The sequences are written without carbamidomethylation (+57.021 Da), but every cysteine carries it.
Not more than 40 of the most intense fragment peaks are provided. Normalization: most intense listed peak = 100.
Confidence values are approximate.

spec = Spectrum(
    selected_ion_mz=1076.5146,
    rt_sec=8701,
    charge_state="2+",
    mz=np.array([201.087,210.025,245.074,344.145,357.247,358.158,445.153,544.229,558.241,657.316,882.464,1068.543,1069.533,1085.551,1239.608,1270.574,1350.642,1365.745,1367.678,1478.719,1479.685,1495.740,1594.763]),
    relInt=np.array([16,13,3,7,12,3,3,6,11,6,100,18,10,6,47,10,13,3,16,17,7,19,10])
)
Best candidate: AEIDEVQQGNWPAENNPLK, probability 90%
Theoretical neutral mass: 2151.0233 Da; Organism: Pseudomonas putida; Observed mass: 2151.015 Da; Residues whose order the peaks leave open: A1-E2, I3-E5, G9-N10, P12-N16, P17-K19
Interpreted peaks: b2 at 201.087 | internal DEV at 344.145 | y3 at 357.247 | internal EID at 358.158 | b5 at 558.241 | b6 at 657.316 | y8 at 882.464 | y9 at 1068.543 | y11 at 1239.608 | b11 at 1270.574 | y12-NH3 at 1350.642 | y12 at 1367.678 | y13-NH3 at 1478.719 | y13 at 1495.740

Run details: Material from Pseudomonas putida KT2440 was analysed. The sample: strain: PaW85 (KT2440 isogenic); material: whole cells; genotype: wild type; medium: M9 glucose + casamino acids; time: mid-log phase. The digesting enzyme was trypsin. Spectra were acquired on LTQ Orbitrap XL.